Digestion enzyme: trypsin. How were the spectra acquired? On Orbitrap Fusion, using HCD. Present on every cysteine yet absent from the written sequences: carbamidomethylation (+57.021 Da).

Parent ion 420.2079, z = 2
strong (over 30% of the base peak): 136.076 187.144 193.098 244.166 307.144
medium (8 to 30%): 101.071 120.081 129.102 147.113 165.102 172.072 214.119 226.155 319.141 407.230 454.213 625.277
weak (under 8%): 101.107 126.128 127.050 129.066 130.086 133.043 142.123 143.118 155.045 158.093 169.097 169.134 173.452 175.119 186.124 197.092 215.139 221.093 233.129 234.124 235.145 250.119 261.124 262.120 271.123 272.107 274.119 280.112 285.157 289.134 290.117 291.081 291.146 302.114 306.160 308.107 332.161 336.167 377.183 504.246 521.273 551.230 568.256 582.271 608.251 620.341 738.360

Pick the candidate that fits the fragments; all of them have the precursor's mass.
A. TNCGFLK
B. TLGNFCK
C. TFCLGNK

Option: B; peptide: TLGNFCK.

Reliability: 0.99
What each peak is: 187.144 [a_2], 244.166 [a_3], 307.144 [y_2], 625.277 [y_5], 147.113 [y_1], 120.081 [imm F], 172.072 [internal GN], 129.102 [y_1-H2O], 319.141 [internal GNF], 454.213 [y_3], 289.134 [y_2-H2O], 130.086 [y_1-NH3], 308.107 [internal FC], 133.043 [imm C(cam)], 290.117 [y_2-NH3], 215.139 [b_2], 568.256 [y_4], 280.112 [internal FC-CO], 285.157 [internal LGN], 608.251 [y_5-NH3], 234.124 [internal NF-CO], 551.230 [y_4-NH3], 101.107 [imm K], 738.360 [y_6], 262.120 [internal NF]